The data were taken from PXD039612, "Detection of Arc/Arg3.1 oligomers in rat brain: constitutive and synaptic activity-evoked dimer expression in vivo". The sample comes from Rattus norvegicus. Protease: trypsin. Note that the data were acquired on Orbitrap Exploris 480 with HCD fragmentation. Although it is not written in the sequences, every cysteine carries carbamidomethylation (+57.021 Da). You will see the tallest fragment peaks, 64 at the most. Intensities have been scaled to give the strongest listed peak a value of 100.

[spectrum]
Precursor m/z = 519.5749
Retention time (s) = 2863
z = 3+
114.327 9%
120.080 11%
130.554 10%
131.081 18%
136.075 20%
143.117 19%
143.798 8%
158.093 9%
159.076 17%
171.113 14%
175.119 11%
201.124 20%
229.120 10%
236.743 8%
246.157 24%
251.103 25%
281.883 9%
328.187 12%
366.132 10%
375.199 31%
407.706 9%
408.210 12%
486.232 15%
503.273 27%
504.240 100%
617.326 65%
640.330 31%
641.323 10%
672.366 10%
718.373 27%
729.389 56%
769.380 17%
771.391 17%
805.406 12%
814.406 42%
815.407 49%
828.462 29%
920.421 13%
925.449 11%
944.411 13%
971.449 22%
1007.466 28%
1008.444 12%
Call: SAIDYSDSTLEEAR (0.99)
Mods: none
Theoretical neutral mass: 1555.7002 Da
Precursor mass error: +1.7 ppm
Intensity explained: 48%
Bond coverage: 9 of 13
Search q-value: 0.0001
Measured neutral mass: 1555.703 Da
Stretches of unproven order: S1-A2, I3-Y5, S6-D7
Interpreted peaks: a2 at 131.08; immonium Y at 136.08; y1-NH3 at 158.09; b2 at 159.08; y1 at 175.12; ID-CO internal at 201.12; ID internal at 229.12; y2 at 246.16; YS internal at 251.10; DYS internal at 366.13; y3 at 375.20; y4-H2O at 486.23; y4 at 504.24; y5 at 617.33; y6 at 718.37; y7 at 805.41; y9 at 1007.47